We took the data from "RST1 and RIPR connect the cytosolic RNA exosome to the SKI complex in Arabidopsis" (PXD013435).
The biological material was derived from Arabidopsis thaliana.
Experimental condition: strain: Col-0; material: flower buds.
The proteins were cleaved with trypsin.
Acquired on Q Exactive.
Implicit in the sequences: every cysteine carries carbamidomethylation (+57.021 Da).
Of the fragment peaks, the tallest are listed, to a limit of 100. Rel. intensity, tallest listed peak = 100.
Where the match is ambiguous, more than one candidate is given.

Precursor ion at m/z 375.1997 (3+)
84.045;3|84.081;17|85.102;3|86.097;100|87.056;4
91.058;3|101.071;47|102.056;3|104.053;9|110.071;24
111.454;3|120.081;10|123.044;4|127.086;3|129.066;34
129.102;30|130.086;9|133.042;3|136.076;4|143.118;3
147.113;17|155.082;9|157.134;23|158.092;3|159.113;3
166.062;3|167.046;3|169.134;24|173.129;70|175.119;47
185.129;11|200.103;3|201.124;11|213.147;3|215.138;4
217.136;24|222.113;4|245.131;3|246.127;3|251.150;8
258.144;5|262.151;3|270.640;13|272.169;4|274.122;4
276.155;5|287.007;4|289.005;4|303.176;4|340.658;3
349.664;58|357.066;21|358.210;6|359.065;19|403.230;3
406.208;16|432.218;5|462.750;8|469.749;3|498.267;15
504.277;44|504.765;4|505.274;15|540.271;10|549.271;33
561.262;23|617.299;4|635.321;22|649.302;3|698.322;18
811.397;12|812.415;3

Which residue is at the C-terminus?
R (arginine).

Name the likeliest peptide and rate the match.
1) GAALLHEEGAR (almost certain)

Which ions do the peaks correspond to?
175.119 (y1) | 303.176 (y3) | 432.218 (y4) | 561.262 (y5) | 698.322 (y6) | 349.664 (y6^2) | 811.397 (y7) | 406.208 (y7^2) | 462.750 (y8^2) | 498.267 (y9^2) | 129.066 (b2) | 200.103 (b3) | 158.092 (y1-NH3) | 340.658 (y6-H2O^2) | 101.071 (a2) | 157.134 (int. AL-CO) | 185.129 (int. AL) | 251.150 (int. LH) | 84.045 (immonium E-H2O) | 86.097 (immonium L/I) | 102.056 (immonium E) | 110.071 (immonium H)

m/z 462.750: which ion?
The signal at m/z 462.750 corresponds to y8^2, namely the last 8 residues (LLHEEGAR), charge 2+.

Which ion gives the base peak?
The ion immonium L/I gives the peak at m/z 86.097; it corresponds to the immonium ion of leucine or isoleucine.